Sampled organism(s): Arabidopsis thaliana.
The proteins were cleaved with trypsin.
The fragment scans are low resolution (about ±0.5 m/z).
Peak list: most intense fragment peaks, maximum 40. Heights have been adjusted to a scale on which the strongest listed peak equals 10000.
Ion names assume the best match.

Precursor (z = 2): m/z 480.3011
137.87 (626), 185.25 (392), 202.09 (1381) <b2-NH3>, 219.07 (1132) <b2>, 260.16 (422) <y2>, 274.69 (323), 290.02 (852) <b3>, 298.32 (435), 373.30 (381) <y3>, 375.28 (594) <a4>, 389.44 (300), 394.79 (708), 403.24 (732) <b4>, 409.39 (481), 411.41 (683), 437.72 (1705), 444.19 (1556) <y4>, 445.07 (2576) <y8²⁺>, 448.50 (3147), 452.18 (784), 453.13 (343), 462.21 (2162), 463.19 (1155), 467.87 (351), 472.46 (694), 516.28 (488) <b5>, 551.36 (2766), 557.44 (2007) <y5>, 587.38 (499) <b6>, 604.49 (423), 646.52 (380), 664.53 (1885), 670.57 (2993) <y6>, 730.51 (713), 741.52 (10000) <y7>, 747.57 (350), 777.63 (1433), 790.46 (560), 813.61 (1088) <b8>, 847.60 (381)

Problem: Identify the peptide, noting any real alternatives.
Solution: AM[Oxidation]ALIALLK, probability 0.99

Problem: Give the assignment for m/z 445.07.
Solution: The ion at m/z 445.07 is y8²⁺, corresponding to the last 8 residues (MALIALLK), charge 2+.